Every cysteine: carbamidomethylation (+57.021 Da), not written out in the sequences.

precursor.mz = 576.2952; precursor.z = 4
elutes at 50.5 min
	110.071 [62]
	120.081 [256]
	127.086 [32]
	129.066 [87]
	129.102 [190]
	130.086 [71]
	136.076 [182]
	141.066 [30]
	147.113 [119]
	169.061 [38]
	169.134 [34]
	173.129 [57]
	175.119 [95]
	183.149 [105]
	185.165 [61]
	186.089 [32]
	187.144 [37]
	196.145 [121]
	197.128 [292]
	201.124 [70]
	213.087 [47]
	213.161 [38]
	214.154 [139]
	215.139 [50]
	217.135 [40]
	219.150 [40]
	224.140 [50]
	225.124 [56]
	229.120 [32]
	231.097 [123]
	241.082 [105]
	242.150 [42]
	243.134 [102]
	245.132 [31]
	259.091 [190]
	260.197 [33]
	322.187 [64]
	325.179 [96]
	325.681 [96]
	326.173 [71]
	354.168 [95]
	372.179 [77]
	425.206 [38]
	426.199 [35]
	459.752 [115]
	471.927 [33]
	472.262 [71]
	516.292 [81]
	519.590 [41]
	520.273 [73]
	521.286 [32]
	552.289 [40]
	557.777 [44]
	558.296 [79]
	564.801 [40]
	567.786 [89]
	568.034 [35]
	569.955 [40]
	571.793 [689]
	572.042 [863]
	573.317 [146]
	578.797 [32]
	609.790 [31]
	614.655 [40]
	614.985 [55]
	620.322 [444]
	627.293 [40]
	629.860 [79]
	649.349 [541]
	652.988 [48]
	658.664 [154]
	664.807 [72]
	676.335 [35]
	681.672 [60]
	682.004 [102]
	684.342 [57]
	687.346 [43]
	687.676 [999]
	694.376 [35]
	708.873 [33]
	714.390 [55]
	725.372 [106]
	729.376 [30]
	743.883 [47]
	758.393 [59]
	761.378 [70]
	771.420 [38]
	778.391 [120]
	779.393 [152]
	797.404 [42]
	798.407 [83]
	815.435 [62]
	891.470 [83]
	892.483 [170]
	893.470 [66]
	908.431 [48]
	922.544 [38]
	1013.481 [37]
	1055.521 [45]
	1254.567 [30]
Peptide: QISDGEREELNLTANRLMGR - firm
Molecular formula: C93H160N32O34S | Calculated mass: 2301.1495 Da | Intensity explained: 54% | Cleavages seen: 11 of 19 | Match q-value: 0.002 | Precursor neutral mass: 2301.152 Da
Matched peaks:
173.13: IS-28 internal
175.12: y1
186.09: AN internal
187.14: LT-28 internal
197.13: LT-18 internal
201.12: IS internal
214.15: a2
215.14: LT internal
217.14: LM-28 internal
224.14: b2-18
225.12: b2-17
231.10: EE-28 internal
241.08: EE-18 internal
242.15: b2
243.13: EL internal
245.13: LM internal
259.09: EE internal
354.17: EEL-18 internal
372.18: EEL internal
426.20: b4-18
459.75: y8^2+
516.29: y9^2+
558.30: y14^3+
564.80: y10-17^2+
571.79: precursor-18^4+
572.04: precursor-17^4+
573.32: y10^2+
620.32: y16^3+
627.29: b11-18^2+
629.86: y11^2+
658.66: y17^3+
687.68: y18^3+
694.38: y12^2+
725.37: y19^3+
729.38: y6-17
1055.52: b19-18^2+
1254.57: b11-17

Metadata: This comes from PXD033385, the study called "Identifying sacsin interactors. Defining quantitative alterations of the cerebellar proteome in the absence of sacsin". Species in the dataset: Homo sapiens and Mus musculus. The peptides result from digestion with trypsin. The method of fragmentation was HCD.